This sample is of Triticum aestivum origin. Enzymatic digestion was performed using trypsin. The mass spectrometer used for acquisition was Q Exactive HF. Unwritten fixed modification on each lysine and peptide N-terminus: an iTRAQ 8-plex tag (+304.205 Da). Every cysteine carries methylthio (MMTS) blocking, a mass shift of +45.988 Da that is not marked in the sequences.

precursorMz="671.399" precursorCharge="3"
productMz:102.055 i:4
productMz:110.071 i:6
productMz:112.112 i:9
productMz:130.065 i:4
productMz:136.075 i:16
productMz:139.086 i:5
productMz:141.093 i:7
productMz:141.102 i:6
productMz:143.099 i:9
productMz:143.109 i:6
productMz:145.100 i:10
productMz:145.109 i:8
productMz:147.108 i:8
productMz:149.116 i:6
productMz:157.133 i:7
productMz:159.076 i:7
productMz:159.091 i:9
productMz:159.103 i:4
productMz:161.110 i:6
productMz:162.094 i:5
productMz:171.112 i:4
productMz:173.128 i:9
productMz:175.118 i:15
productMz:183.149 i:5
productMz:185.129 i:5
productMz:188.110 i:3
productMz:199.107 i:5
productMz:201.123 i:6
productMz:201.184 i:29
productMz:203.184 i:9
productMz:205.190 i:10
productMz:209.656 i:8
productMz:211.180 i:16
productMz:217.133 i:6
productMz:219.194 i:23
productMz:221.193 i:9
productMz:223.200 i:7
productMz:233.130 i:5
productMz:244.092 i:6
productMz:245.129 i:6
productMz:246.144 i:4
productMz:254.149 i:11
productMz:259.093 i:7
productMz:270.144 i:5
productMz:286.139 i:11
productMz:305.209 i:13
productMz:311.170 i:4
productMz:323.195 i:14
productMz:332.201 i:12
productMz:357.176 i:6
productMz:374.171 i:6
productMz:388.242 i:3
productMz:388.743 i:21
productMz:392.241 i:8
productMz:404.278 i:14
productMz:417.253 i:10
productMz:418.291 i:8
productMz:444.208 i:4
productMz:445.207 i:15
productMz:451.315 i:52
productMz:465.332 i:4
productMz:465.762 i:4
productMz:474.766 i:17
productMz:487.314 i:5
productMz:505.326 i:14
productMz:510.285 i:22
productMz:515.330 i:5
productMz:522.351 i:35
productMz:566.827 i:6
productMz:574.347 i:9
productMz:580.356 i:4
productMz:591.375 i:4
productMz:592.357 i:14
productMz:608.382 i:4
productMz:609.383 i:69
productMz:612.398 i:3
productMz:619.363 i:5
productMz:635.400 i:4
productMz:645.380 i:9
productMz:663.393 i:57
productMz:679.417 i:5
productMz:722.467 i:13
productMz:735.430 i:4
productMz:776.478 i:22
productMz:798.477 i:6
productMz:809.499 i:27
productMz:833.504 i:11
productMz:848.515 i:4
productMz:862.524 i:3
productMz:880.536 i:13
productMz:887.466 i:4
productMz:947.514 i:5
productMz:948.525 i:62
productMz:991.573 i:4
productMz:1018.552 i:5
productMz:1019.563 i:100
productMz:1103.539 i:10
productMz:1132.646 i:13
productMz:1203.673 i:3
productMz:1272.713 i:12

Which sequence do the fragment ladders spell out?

The 3+ precursor ion, m/z 671.399, has neutral mass 2011.175 Da.

y-ion ladder, read starting at the C-terminus, from H2O plus a proton (19.018):
y1 451.315: +432.297 = K(+304.21)
y2 522.351: +71.036 = A
y3 609.383: +87.032 = S
y4 722.467: +113.084 = L/I
y5 809.499: +87.032 = S
y6 880.536: +71.037 = A
Delta mass, final y ion to intact peptide (MH+): 1131.65 = a stretch that the mass alone does not identify

Series: b; read from: N-terminus; start: a proton (1.007):
b1 392.241: +391.234 = S with the terminal +304.21
b2 505.326: +113.085 = L/I
b3 592.357: +87.031 = S
b4 663.393: +71.036 = A
b5 776.478: +113.085 = L/I
b6 833.504: +57.026 = G
b7 948.525: +115.021 = D
b8 1019.563: +71.038 = A
b9 1132.646: +113.083 = L/I
b10 1203.673: +71.027 = A

SLSALGDALASLSAK matches; calculated mass 2011.177 Da. The ladders do not distinguish L from I.

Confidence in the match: secure
Peaks accounted for: 1019.563 = b8, 609.383 = y3, 948.525 = b7, 663.393 = b4, 451.315 = y1, 522.351 = y2, 809.499 = y5, 776.478 = b5, 592.357 = b3, 505.326 = b2, 880.536 = y6, 305.209 = intact tag, 722.467 = y4, 1132.646 = b9, 1272.713 = b11-H2O, 286.139 = internal-LGD, 833.504 = b6, 173.128 = internal-LS-CO, 645.380 = b4-H2O, 574.347 = b3-H2O, 392.241 = b1, 157.133 = internal-AL-CO, 159.076 = internal-SA, 357.176 = internal-ALGD, 201.123 = internal-LS, 244.092 = internal-GDA, 185.129 = internal-AL, 487.314 = b2-H2O, 171.112 = internal-LG, 991.573 = a8, 635.400 = a4, 591.375 = y3-H2O, 1203.673 = b10, 862.524 = y6-H2O